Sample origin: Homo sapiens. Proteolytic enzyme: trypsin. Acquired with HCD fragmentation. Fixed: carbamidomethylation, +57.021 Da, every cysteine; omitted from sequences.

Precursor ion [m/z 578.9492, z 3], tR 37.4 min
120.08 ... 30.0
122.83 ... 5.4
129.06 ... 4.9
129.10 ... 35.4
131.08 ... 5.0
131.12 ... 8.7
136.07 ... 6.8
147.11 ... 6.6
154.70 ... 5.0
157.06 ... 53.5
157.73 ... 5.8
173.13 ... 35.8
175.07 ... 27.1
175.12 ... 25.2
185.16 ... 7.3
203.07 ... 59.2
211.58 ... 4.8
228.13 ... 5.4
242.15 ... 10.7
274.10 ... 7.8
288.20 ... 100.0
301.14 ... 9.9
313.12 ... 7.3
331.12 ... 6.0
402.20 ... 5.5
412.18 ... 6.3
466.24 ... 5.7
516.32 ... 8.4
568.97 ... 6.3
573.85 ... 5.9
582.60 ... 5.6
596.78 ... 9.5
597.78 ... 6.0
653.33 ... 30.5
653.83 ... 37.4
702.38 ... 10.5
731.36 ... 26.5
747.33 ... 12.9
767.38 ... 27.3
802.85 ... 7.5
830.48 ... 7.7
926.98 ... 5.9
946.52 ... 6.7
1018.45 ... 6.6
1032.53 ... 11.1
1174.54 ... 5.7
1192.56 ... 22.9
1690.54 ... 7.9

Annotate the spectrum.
[(175.12, "y1"), (288.20, "y2"), (516.32, "y4"), (702.38, "y6"), (830.48, "y7"), (1032.53, "y9"), (1192.56, "y10"), (596.78, "y10++"), (653.33, "y11++"), (731.36, "y13++"), (203.07, "b2"), (274.10, "b3"), (331.12, "b4"), (1174.54, "y10-H2O"), (313.12, "b4-H2O"), (412.18, "b5-H2O"), (175.07, "a2"), (129.06, "int(AG)"), (228.13, "int(AGV)"), (402.20, "int(SDKA)"), (653.83, "y11++ 13C")]

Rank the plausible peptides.
SDAGVICSDKADLDLR 0.99

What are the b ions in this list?
b2, b3 and b4.

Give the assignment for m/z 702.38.
The m/z 702.38 peak is y6, meaning the last 6 residues (ADLDLR), charge 1+.